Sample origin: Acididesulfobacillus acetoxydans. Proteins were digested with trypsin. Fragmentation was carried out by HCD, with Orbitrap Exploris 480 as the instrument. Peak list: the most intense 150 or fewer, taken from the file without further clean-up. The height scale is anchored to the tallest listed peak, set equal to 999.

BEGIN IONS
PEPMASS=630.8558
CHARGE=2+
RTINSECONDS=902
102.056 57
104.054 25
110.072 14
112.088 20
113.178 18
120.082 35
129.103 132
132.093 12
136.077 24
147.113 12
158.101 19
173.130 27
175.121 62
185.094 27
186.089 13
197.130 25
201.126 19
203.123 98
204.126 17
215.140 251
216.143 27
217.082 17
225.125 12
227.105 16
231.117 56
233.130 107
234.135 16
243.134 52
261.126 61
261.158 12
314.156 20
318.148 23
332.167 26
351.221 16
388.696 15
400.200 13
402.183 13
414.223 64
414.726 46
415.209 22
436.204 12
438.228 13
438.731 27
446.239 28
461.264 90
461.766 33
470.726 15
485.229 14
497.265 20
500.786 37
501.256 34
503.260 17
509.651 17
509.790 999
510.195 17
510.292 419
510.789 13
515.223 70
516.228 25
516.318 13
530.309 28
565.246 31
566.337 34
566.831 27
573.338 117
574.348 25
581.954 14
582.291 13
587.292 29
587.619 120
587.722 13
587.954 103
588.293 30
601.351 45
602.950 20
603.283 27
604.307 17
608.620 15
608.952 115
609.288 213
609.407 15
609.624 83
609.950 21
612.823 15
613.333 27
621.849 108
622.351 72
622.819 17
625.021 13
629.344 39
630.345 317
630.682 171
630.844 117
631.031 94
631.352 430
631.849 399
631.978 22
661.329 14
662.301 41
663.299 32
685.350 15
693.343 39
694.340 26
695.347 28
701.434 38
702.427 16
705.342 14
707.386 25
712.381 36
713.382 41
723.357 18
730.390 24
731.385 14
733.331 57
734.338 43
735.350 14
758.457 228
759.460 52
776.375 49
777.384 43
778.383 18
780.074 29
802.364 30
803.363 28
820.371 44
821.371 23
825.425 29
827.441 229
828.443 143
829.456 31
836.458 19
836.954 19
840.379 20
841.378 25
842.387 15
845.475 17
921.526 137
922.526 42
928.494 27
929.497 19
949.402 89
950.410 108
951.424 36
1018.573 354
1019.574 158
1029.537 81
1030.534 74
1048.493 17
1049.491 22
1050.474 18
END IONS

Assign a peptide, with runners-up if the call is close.
EIPYGKGEVLR
P(correct): 0.99

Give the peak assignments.
175.12 = y1 +R, 516.32 = y4 +EVL, 573.34 = y5 +G, 701.43 = y6 +K, 351.22 = y6^2, 758.46 = y7 +G, 921.53 = y8 +Y, 461.26 = y8^2, 1018.57 = y9 +P, 509.79 = y9^2, 566.34 = y10^2 +I, 243.13 = b2 +EI, 500.79 = y9-H2O^2, 225.13 = b2-H2O, 102.06 = a1, 215.14 = a2, 621.85 = precursor-H2O^2, 233.13 = internal PY-CO, 261.13 = internal PY, 318.15 = internal PYG, 446.24 = internal PYGK, 112.09 = R-NH3 immonium, 136.08 = Y immonium, 216.14 = a2 iso1, 234.14 = internal PY-CO iso1, 461.77 = y8^2 iso1, 510.29 = y9^2 iso1, 510.79 = y9^2 iso2, 622.35 = precursor-H2O^2 iso1, 759.46 = y7 iso1, 922.53 = y8 iso1, 1019.57 = y9 iso1
Probable co-eluting peptide: MVTTPEAAAAAAR [z=2] - 231.12 = b2, 332.17 = b3, 530.31 = y6, 730.39 = y8, 827.44 = y9, 928.49 = y10, 1029.54 = y11